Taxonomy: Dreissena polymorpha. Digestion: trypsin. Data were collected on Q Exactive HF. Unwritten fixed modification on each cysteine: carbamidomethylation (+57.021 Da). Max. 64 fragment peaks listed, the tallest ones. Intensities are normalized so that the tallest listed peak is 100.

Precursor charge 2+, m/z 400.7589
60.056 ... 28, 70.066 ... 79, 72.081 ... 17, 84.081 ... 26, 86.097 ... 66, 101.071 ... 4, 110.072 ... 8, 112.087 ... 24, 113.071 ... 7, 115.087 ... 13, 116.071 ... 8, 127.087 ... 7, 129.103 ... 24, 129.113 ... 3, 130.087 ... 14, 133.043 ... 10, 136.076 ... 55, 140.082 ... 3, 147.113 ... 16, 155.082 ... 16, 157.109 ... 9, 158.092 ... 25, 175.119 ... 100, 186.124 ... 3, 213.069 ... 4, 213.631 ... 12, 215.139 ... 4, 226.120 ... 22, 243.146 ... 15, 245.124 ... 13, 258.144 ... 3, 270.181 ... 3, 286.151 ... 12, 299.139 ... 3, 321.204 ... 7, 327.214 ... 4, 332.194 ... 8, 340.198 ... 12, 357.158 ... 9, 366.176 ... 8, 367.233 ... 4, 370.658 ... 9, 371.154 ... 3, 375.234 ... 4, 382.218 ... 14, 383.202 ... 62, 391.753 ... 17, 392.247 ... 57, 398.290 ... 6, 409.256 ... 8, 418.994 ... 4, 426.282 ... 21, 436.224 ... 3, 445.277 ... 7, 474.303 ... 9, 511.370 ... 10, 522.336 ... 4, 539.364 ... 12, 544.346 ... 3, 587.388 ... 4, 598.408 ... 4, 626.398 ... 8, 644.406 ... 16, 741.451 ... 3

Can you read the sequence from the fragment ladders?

The precursor sits at m/z 400.7589 with charge 2+, so the neutral mass is 799.503 Da.

In the y series, reading runs from the C-terminus and begins at water plus a proton (19.018):
y1 175.119: +156.101 = R
y3 375.234: +200.115 = perhaps L/I + S, or T + V (order unknown)
y4 474.303: +99.069 = V
y5 587.388: +113.085 = L/I
y6 644.406: +57.018 = G
Subtract the last y ion from the whole peptide (MH+): 156.10 = R

Start at 1.007 (a proton) and follow the b series from the N-terminus:
b 327.214: +326.207 = a gap, not read here
b 426.282: +99.068 = V
b 539.364: +113.082 = L/I
b 626.398: +87.034 = S
From the end of the b ladder to the whole peptide (MH+, less water): 156.10 = R

The peptide in the match is RGIVISR, at 799.503 Da by calculation. The steps do not tell L from I, so the letters chosen there are not shown by the ladders.

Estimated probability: 0.99
Assignments: imm(V) = 72.081 | imm(L/I) = 86.097 | imm(R-17) = 112.087 | a1 = 129.113 | y1-18 = 157.109 | y1-17 = 158.092 | y1 = 175.119 | y2-17 = 245.124 | int. GIV = 270.181 | b3 = 327.214 | y3 = 375.234 | precursor-18^2+ = 391.753 | precursor-17^2+ = 392.247 | a4 = 398.290 | b4-17 = 409.256 | b4 = 426.282 | y4 = 474.303 | a5 = 511.370 | b5-17 = 522.336 | b5 = 539.364 | y5 = 587.388 | b6 = 626.398 | y6 = 644.406